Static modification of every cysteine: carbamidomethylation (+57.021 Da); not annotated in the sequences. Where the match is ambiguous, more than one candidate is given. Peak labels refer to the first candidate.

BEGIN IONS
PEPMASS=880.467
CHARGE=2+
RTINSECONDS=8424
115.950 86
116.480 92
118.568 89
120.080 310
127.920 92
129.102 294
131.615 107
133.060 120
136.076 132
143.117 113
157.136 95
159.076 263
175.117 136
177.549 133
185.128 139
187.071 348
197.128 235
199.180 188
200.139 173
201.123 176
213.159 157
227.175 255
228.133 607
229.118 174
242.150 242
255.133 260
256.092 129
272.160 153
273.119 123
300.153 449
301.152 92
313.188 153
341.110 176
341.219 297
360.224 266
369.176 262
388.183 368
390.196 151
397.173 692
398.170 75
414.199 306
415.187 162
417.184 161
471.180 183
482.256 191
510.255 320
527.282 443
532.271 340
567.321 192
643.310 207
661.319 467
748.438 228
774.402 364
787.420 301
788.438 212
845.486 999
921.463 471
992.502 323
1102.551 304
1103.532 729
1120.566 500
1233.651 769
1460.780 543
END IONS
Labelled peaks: y3 +KNV at 360.224, y5 +GD at 532.271, y6 +E at 661.319, y7 +L at 774.402, y8 +F at 921.463, y9 +A at 992.502, y10 +Q at 1120.566, y11 +L at 1233.651, y13 +NL at 1460.780, y14^2 +I at 787.420, b2 +N[+0.9840]A at 187.071, b3 +I at 300.153, b4 +N at 414.199, b5 +L at 527.282, y6-H2O at 643.310, y10-H2O at 1102.551, y10-NH3 at 1103.532, b4-NH3 at 397.173, b5-NH3 at 510.255, a2 at 159.076, a3 at 272.160, internal-AI at 185.128, internal-LL-CO at 199.180, internal-IN-CO at 200.139, internal-LL at 227.175, internal-IN at 228.133, internal-LQ at 242.150, internal-GDK at 301.152, internal-LQA at 313.188, internal-INL at 341.219, imm(F) at 120.080
Best candidate: N[+0.9840]AINLLQAFLEGDKNV
Probability correct: 95%
Runners-up: -
Formula: C78H126N20O26 | Monoisotopic mass: 1758.9152 Da | Observed mass: 1758.919 Da

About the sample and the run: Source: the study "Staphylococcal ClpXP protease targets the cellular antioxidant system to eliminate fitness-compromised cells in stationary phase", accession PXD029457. The sample under study is from Staphylococcus aureus. The study asks how Staphylococcus aureus maintains population fitness in stationary phase after growth with excess glucose, proposing that acetate-induced protein damage triggers ClpXP-dependent cell death by degrading antioxidant capacity. Proteomes of a clpP mutant and wild type were compared in stationary phase, with three biological replicates per group. Proteolysis was carried out with trypsin. Spectrometer: Orbitrap Fusion Lumos.